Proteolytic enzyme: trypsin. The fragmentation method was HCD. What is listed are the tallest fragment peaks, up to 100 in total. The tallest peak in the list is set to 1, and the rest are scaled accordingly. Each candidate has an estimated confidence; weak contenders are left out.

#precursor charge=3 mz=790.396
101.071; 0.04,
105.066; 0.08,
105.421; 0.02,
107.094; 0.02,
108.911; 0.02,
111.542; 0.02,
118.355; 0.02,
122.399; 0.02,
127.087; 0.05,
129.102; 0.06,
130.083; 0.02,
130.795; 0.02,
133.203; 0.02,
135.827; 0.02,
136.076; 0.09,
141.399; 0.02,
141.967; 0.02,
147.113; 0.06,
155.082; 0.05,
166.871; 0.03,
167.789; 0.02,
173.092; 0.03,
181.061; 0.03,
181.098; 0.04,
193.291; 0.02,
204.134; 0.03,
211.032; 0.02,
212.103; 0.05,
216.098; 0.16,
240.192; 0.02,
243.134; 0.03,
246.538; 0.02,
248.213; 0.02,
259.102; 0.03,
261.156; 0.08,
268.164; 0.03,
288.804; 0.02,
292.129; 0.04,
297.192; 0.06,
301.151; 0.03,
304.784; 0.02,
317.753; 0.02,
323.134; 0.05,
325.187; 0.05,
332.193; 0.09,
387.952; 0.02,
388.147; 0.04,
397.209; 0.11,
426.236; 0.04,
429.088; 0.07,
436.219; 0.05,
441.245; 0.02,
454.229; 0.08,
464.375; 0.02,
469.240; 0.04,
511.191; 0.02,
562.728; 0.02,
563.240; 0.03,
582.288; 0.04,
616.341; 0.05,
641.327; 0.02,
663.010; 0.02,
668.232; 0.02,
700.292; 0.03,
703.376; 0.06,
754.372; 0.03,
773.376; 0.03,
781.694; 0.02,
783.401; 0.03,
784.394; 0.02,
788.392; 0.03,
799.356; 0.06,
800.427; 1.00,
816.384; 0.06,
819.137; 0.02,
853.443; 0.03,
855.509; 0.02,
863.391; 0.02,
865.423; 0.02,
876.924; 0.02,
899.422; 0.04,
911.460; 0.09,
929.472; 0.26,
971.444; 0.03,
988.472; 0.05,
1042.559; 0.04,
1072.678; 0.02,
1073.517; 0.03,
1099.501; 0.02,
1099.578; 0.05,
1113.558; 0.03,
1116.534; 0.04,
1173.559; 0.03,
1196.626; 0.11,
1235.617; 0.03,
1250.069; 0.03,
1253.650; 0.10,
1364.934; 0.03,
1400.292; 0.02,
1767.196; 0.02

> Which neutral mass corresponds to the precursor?
2368.166 Da. Working: subtract the proton mass 1.00728 from the m/z, then multiply by 3.

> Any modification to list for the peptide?
Yes, the peptide bears carbamylation on the N-terminus.

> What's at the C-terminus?
It is lysine (K).

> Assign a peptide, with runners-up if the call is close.
(+43.01)-SQGDASKVTAQGPGLEPSGNIANK
Posterior probability: 85%
Not ruled out: SQGDASK(+43.01)VTAQGPGLEPSGNIANK - 15%
Positional isomers that this scan does not fully resolve.

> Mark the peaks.
101.071 Imm-Q; 127.087 int GP-CO; 129.102 y1-H2O; 147.113 y1; 155.082 int GP; 173.092 int TA; 212.103 int GPG; 243.134 int LE; 259.102 b2; 261.156 y2; 268.164 int PGL; 301.151 int TAQ; 325.187 int GPGL; 332.193 y3; 397.209 int PGLE; 469.240 int PSGNI; 616.341 y6; 700.292 b7-NH3; 703.376 y7; 783.401 y8-NH3; 784.394 precursor-H2O 3+; 788.392 a8; 799.356 b8-NH3; 800.427 y8; 816.384 b8; 899.422 b9-H2O; 911.460 y9-H2O; 929.472 y9; 971.444 b10-NH3; 988.472 b10; 1042.559 y10; 1099.501 b11-NH3; 1099.578 y11; 1116.534 b11; 1173.559 b12; 1196.626 y12; 1253.650 y13

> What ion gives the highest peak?
Ion: y8. m/z: 800.427. Corresponds to the last 8 residues (PSGNIANK), charge 1+.